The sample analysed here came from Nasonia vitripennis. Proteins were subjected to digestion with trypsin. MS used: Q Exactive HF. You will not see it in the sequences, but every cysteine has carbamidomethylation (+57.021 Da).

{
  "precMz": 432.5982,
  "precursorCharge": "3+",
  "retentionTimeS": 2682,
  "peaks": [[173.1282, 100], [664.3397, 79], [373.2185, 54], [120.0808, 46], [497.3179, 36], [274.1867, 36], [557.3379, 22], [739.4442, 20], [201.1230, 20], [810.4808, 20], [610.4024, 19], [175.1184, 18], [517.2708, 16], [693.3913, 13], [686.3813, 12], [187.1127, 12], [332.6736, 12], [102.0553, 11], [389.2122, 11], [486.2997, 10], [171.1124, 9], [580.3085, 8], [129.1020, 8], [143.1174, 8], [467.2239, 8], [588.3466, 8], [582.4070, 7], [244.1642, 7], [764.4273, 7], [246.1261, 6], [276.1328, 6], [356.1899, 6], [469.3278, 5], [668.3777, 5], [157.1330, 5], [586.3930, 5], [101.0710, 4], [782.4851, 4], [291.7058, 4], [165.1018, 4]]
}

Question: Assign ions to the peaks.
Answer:
y3 373.2185
b2-NH3^2 120.0808
b5 497.3179
y5 557.3379
b7 739.4442
b8 810.4808
b6 610.4024
y1 175.1184
y6 686.3813
y3^2 187.1127
imm(E) 102.0553
y4 486.2997
int VA 171.1124
int VA-CO 143.1174
a6 582.4070
y3-NH3 356.1899
a8 782.4851

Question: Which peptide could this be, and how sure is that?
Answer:
1) VRVAAIEALPTR (confidence 99%)